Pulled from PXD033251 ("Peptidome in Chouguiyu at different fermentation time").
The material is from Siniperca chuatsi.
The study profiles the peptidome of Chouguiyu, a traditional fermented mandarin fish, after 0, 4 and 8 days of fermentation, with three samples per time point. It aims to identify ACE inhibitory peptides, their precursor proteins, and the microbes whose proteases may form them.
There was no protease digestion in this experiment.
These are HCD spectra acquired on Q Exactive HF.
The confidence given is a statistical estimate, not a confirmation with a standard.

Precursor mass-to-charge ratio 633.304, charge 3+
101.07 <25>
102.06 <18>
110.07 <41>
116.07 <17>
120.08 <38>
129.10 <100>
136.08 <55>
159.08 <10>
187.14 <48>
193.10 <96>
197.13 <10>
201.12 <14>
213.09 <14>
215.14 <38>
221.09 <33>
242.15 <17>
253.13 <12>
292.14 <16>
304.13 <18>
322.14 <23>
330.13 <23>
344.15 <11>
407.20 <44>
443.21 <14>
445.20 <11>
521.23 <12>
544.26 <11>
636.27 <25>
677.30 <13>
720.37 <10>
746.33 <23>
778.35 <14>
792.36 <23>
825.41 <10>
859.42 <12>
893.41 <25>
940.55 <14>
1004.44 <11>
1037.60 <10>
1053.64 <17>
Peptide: GYTLDDVIQTGVDNPGHP
Posterior probability: 90%
Modified residues: none
Share of listed intensity explained: 70%
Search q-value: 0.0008
Precursor neutral mass: 1896.890 Da
Fragment assignments:
| m/z | ion |
|---|---|
| 116.07 | y1 |
| 253.13 | y2 |
| 407.20 | y4 |
| 636.27 | y6 |
| 792.36 | y8 |
| 893.41 | y9 |
| 221.09 | b2 |
| 322.14 | b3 |
| 292.14 | y3-H2O |
| 1004.44 | y10-NH3 |
| 304.13 | b3-H2O |
| 746.33 | b7-H2O |
| 859.42 | b8-H2O |
| 193.10 | a2 |
| 159.08 | internal TG |
| 187.14 | internal TL-CO |
| 197.13 | internal TL-H2O |
| 215.14 | internal TL |
| 242.15 | internal IQ |
| 330.13 | internal DDV |
| 344.15 | internal LDD |
| 443.21 | internal LDDV |
| 445.20 | internal TLDD |
| 101.07 | imm(Q) |
| 110.07 | imm(H) |
| 136.08 | imm(Y) |